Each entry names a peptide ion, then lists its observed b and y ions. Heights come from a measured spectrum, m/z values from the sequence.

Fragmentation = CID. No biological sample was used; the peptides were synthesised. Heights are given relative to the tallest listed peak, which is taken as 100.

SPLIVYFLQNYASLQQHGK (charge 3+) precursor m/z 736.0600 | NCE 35
235.130 | 0.1 <y4^2>
298.176 | 7.9 <b3>
299.159 | 0.8 <y5^2>
341.193 | 0.5 <y3>
355.701 | 0.2 <y6^2>
399.217 | 1.0 <y7^2>
411.260 | 9.7 <b4>
434.735 | 0.6 <y8^2>
469.252 | 0.8 <y4>
510.329 | 8.7 <b5>
516.267 | 0.4 <y9^2>
573.289 | 3.2 <y10^2>
597.310 | 1.1 <y5>
637.318 | 6.2 <y11^2>
673.392 | 3.8 <b6>
693.860 | 4.3 <y12^2>
710.394 | 1.2 <y6>
767.394 | 19.1 <y13^2>
797.426 | 2.6 <y7>
820.460 | 2.1 <b7>
848.926 | 58.7 <y14^2>
868.464 | 2.8 <y8>
898.460 | 100.0 <y15^2>
933.544 | 2.5 <b8>
955.002 | 33.7 <y16^2>
1011.544 | 16.3 <y17^2>
1030.534 | 0.2 <b18^2>
1031.527 | 1.0 <y9>
1060.070 | 0.4 <y18^2>
1061.603 | 1.2 <b9>
1145.570 | 0.9 <y10>
1175.646 | 0.8 <b10>
1273.628 | 0.3 <y11>
1338.709 | 0.2 <b11>
1386.712 | 0.1 <y12>
1409.746 | 0.4 <b12>
1496.778 | 0.1 <b13>
1609.862 | 0.1 <b14>
1737.921 | 0.1 <b15>

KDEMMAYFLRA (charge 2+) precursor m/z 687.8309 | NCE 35
244.129 | 12.7 <b2>
246.156 | 6.2 <y2>
318.130 | 0.6 <b5^2>
335.190 | 0.3 <y5^2>
359.240 | 8.6 <y3>
373.172 | 5.1 <b3>
435.180 | 1.5 <b7^2>
436.228 | 0.7 <y7^2>
504.212 | 8.6 <b4>
506.309 | 39.9 <y4>
565.256 | 0.3 <b9^2>
566.270 | 0.3 <y9^2>
623.783 | 1.2 <y10^2>
635.253 | 31.8 <b5>
643.307 | 50.0 <b10^2>
669.372 | 74.7 <y5>
706.290 | 14.3 <b6>
740.409 | 100.0 <y6>
869.353 | 18.1 <b7>
871.449 | 91.4 <y7>
1002.490 | 52.7 <y8>
1016.422 | 9.3 <b8>
1129.506 | 9.1 <b9>
1131.533 | 57.0 <y9>
1246.559 | 97.3 <y10>

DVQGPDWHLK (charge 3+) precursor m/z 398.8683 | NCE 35
147.113 | 1.9 <y1>
199.132 | 1.0 <y3^2>
215.103 | 29.6 <b2>
260.197 | 1.9 <y2>
292.171 | 4.6 <y4^2>
343.161 | 9.2 <b3>
398.211 | 0.4 <y6^2>
426.722 | 58.2 <y7^2>
468.204 | 0.9 <b8^2>
490.751 | 100.0 <y8^2>
497.235 | 0.9 <b5>
524.746 | 2.3 <b9^2>
540.285 | 0.9 <y9^2>
583.335 | 4.3 <y4>
612.262 | 2.2 <b6>
698.362 | 0.6 <y5>
795.415 | 0.3 <y6>
852.436 | 0.2 <y7>

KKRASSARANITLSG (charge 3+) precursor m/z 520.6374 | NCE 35
163.071 | 8.0 <y2>
207.153 | 0.1 <b3^2>
257.197 | 0.1 <b2>
276.155 | 2.5 <y3>
329.703 | 0.1 <b6^2>
365.222 | 0.1 <b7^2>
377.203 | 1.7 <y4>
413.298 | 0.4 <b3>
416.238 | 0.1 <y8^2>
443.272 | 1.7 <b8^2>
451.756 | 3.0 <y9^2>
478.791 | 1.0 <b9^2>
484.335 | 1.1 <b4>
495.272 | 2.7 <y10^2>
535.812 | 0.8 <b10^2>
574.307 | 0.7 <y12^2>
592.355 | 12.5 <b11^2>
642.878 | 25.9 <b12^2>
652.357 | 0.4 <y13^2>
658.399 | 0.4 <b6>
675.367 | 0.4 <y7>
699.420 | 100.0 <b13^2>
716.405 | 4.8 <y14^2>
729.437 | 0.2 <b7>
742.936 | 4.3 <b14^2>
831.468 | 0.1 <y8>
956.575 | 0.1 <b9>

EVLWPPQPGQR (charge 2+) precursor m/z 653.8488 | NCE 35
229.118 | 1.6 <b2>
293.159 | 0.1 <y5^2>
303.178 | 0.2 <y2>
341.685 | 0.6 <y6^2>
342.202 | 8.1 <b3>
360.199 | 0.3 <y3>
390.212 | 10.8 <y7^2>
457.252 | 9.6 <y4>
483.251 | 12.5 <y8^2>
528.282 | 34.9 <b4>
539.793 | 2.4 <y9^2>
585.310 | 0.3 <y5>
589.327 | 2.4 <y10^2>
625.334 | 5.5 <b5>
682.363 | 2.8 <y6>
722.387 | 0.4 <b6>
779.416 | 100.0 <y7>
850.446 | 5.9 <b7>
947.499 | 0.2 <b8>
965.495 | 4.2 <y8>
1004.520 | 0.3 <b9>
1078.579 | 0.7 <y9>
1132.579 | 0.9 <b10>
1177.648 | 0.3 <y10>

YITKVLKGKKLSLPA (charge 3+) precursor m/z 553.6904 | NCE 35
187.108 | 13.4 <y2>
277.155 | 4.9 <b2>
300.192 | 1.9 <y3>
303.186 | 0.2 <b5^2>
378.202 | 2.0 <b3>
387.224 | 1.4 <y4>
407.263 | 4.0 <y8^2>
423.776 | 1.4 <b7^2>
452.287 | 3.2 <b8^2>
471.311 | 3.4 <y9^2>
500.308 | 5.1 <y5>
506.297 | 3.2 <b4>
516.334 | 3.7 <b9^2>
577.387 | 4.2 <y11^2>
580.382 | 1.0 <b10^2>
605.366 | 2.7 <b5>
628.403 | 3.7 <y6>
636.924 | 3.4 <b11^2>
641.434 | 3.8 <y12^2>
680.440 | 4.2 <b12^2>
691.958 | 38.8 <y13^2>
718.450 | 4.1 <b6>
736.982 | 100.0 <b13^2>
748.500 | 3.2 <y14^2>
756.498 | 2.6 <y7>
785.508 | 2.3 <b14^2>
813.519 | 3.8 <y8>
846.545 | 2.1 <b7>
903.566 | 1.3 <b8>
941.614 | 0.6 <y9>
1031.661 | 0.5 <b9>
1054.698 | 0.4 <y10>
1153.767 | 0.3 <y11>

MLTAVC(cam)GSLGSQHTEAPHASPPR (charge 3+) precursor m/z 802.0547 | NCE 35
245.132 | 1.4 <b2>
264.150 | 0.3 <y5^2>
272.172 | 7.0 <y2>
332.680 | 1.5 <y6^2>
346.180 | 3.4 <b3>
369.224 | 5.1 <y3>
381.206 | 3.3 <y7^2>
416.725 | 2.3 <y8^2>
417.217 | 4.2 <b4>
456.257 | 4.1 <y4>
481.246 | 1.2 <y9^2>
516.285 | 6.3 <b5>
527.294 | 3.2 <y5>
531.770 | 2.4 <y10^2>
600.299 | 5.4 <y11^2>
664.329 | 3.2 <y12^2>
664.353 | 3.2 <y6>
671.816 | 1.6 <b13^2>
676.316 | 7.2 <b6>
707.845 | 7.3 <y13^2>
722.340 | 1.5 <b14^2>
733.337 | 3.3 <b7>
736.355 | 34.4 <y14^2>
761.405 | 13.0 <y7>
786.861 | 3.9 <b15^2>
792.898 | 45.0 <y15^2>
820.369 | 1.0 <b8>
822.379 | 1.6 <b16^2>
832.442 | 3.2 <y8>
836.414 | 11.9 <y16^2>
864.924 | 36.4 <y17^2>
870.906 | 0.6 <b17^2>
933.453 | 3.9 <b9>
939.435 | 2.4 <b18^2>
944.940 | 100.0 <y18^2>
961.485 | 5.0 <y9>
974.954 | 4.5 <b19^2>
990.475 | 1.4 <b10>
1018.470 | 3.7 <b20^2>
1062.533 | 3.3 <y10>
1066.996 | 0.5 <b21^2>
1077.507 | 1.0 <b11>
1115.523 | 0.9 <b22^2>
1199.592 | 0.5 <y11>
1205.565 | 1.3 <b12>
1342.624 | 0.6 <b13>
1414.682 | 0.2 <y13>
1572.714 | 1.3 <b15>
1584.788 | 0.1 <y15>
1643.752 | 0.9 <b16>

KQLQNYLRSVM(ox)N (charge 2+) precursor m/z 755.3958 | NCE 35
257.161 | 6.5 <b2>
280.096 | 9.4 <y2>
368.195 | 2.2 <y6^2>
370.245 | 2.0 <b3>
379.165 | 0.8 <y3>
388.208 | 0.7 <b6^2>
466.197 | 2.7 <y4>
498.303 | 2.3 <b4>
566.317 | 3.0 <b9^2>
612.346 | 2.7 <b5>
615.851 | 13.4 <b10^2>
622.298 | 11.6 <y5>
627.319 | 12.2 <y10^2>
689.369 | 100.0 <b11^2>
691.348 | 20.2 <y11^2>
735.382 | 10.0 <y6>
775.410 | 4.7 <b6>
888.494 | 9.5 <b7>
898.445 | 3.8 <y7>
1012.488 | 8.2 <y8>
1044.595 | 6.6 <b8>
1131.627 | 4.0 <b9>
1140.547 | 4.9 <y9>
1230.695 | 22.8 <b10>
1253.631 | 10.7 <y10>
1381.689 | 5.6 <y11>

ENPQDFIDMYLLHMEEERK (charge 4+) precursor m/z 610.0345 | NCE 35
230.785 | 0.1 <y5^3>
244.093 | 13.0 <b2>
274.466 | 0.3 <y6^3>
281.153 | 2.6 <y4^2>
303.214 | 2.4 <y2>
341.146 | 8.5 <b3>
395.541 | 5.3 <y9^3>
411.195 | 2.1 <y6^2>
432.257 | 2.5 <y3>
449.896 | 5.0 <y10^3>
469.204 | 4.4 <b4>
493.576 | 20.3 <y11^3>
536.266 | 20.9 <y8^2>
561.299 | 15.7 <y4>
569.613 | 23.9 <y13^3>
584.231 | 17.0 <b5>
618.636 | 20.9 <y14^3>
656.978 | 40.5 <y15^3>
674.340 | 46.5 <y10^2>
690.342 | 2.7 <y5>
699.664 | 41.9 <y16^3>
731.299 | 25.9 <b6>
739.860 | 28.8 <y11^2>
764.342 | 3.9 <b18^3>
770.029 | 4.8 <y18^3>
797.374 | 100.0 <y12^2>
821.382 | 6.7 <y6>
844.384 | 2.8 <b7>
853.916 | 7.6 <y13^2>
874.395 | 1.7 <b14^2>
927.450 | 1.5 <y14^2>
938.916 | 1.6 <b15^2>
958.441 | 1.3 <y7>
959.411 | 5.3 <b8>
984.963 | 5.6 <y15^2>
1003.437 | 0.9 <b16^2>
1048.993 | 0.3 <y16^2>
1067.958 | 0.7 <b17^2>
1071.525 | 0.8 <y8>
1090.451 | 2.2 <b9>
1146.009 | 0.1 <b18^2>
1154.541 | 0.6 <y18^2>
1253.514 | 0.2 <b10>

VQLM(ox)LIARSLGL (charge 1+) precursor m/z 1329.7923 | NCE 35
488.254 | 0.9 <b4>
545.341 | 9.0 <y5>
601.338 | 11.6 <b5>
616.378 | 11.6 <y6>
714.422 | 24.5 <b6>
729.462 | 8.7 <y7>
785.459 | 18.0 <b7>
842.546 | 40.2 <y8>
941.560 | 51.5 <b8>
989.581 | 10.2 <y9>
1028.592 | 19.1 <b9>
1102.665 | 19.2 <y10>
1141.676 | 20.7 <b10>
1198.698 | 100.0 <b11>
1230.724 | 37.7 <y11>

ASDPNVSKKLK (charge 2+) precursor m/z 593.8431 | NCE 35
260.197 | 1.7 <y2>
274.103 | 0.9 <b3>
371.156 | 0.3 <b4>
388.292 | 2.4 <y3>
408.769 | 2.0 <y7^2>
457.295 | 100.0 <y8^2>
464.248 | 0.4 <b9^2>
485.199 | 1.2 <b5>
514.809 | 8.2 <y9^2>
516.387 | 0.9 <y4>
520.790 | 3.9 <b10^2>
558.325 | 4.9 <y10^2>
584.267 | 8.8 <b6>
603.419 | 7.3 <y5>
671.299 | 1.3 <b7>
702.487 | 2.8 <y6>
799.394 | 1.4 <b8>
816.530 | 2.4 <y7>
913.583 | 8.2 <y8>
927.489 | 4.2 <b9>
1028.610 | 1.4 <y9>
1040.573 | 7.5 <b10>
1115.642 | 0.1 <y10>

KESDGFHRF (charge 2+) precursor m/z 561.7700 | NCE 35
166.086 | 5.9 <y1>
258.145 | 5.6 <b2>
259.116 | 1.8 <b5^2>
322.187 | 15.1 <y2>
332.172 | 6.1 <y5^2>
332.650 | 6.1 <b6^2>
389.685 | 5.5 <y6^2>
401.180 | 3.9 <b7^2>
433.201 | 6.5 <y7^2>
459.246 | 20.5 <y3>
460.204 | 59.0 <b4>
479.230 | 95.2 <b8^2>
497.723 | 50.0 <y8^2>
606.315 | 12.5 <y4>
663.336 | 100.0 <y5>
664.294 | 32.1 <b6>
778.363 | 11.0 <y6>
801.353 | 11.3 <b7>
865.395 | 74.7 <y7>
957.454 | 7.6 <b8>
994.438 | 55.2 <y8>

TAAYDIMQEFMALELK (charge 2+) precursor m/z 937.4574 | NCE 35
389.239 | 49.8 <y3>
407.193 | 20.2 <b4>
502.324 | 48.3 <y4>
522.219 | 28.7 <b5>
554.789 | 3.7 <y9^2>
573.361 | 50.9 <y5>
620.309 | 13.1 <y10^2>
635.304 | 15.0 <b6>
676.851 | 17.1 <y11^2>
704.401 | 45.3 <y6>
734.365 | 27.1 <y12^2>
766.344 | 56.6 <b7>
815.896 | 67.0 <y13^2>
851.415 | 93.7 <y14^2>
851.470 | 93.7 <y7>
886.934 | 28.1 <y15^2>
894.403 | 40.5 <b8>
980.512 | 73.4 <y8>
1023.445 | 37.7 <b9>
1108.571 | 100.0 <y9>
1170.514 | 33.2 <b10>
1239.611 | 86.6 <y10>
1301.554 | 28.3 <b11>
1352.695 | 11.9 <y11>
1372.591 | 22.7 <b12>
1467.722 | 67.7 <y12>
1485.675 | 37.5 <b13>
1614.718 | 31.6 <b14>
1630.786 | 26.3 <y13>
1701.823 | 4.5 <y14>
1727.802 | 18.1 <b15>

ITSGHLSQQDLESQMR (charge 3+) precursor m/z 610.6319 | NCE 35
175.119 | 3.9 <y1>
215.139 | 9.5 <b2>
261.129 | 1.7 <y4^2>
302.171 | 2.8 <b3>
305.171 | 2.1 <b6^2>
306.159 | 19.9 <y2>
325.650 | 1.2 <y5^2>
359.193 | 4.2 <b4>
382.192 | 10.3 <y6^2>
412.717 | 8.5 <b8^2>
434.218 | 11.3 <y3>
476.746 | 23.1 <b9^2>
496.251 | 17.6 <b5>
503.735 | 57.4 <y8^2>
521.250 | 54.3 <y4>
534.259 | 100.0 <b10^2>
567.764 | 31.1 <y9^2>
590.801 | 58.3 <b11^2>
650.293 | 85.4 <y5>
655.323 | 58.5 <b12^2>
696.367 | 10.0 <b7>
698.839 | 23.8 <b13^2>
736.352 | 6.2 <y12^2>
762.868 | 18.2 <b14^2>
763.377 | 42.1 <y6>
824.426 | 11.6 <b8>
878.404 | 25.4 <y7>
952.485 | 3.3 <b9>
1006.462 | 5.2 <y8>
1067.512 | 15.5 <b10>
1134.521 | 0.7 <y9>
1180.596 | 2.9 <b11>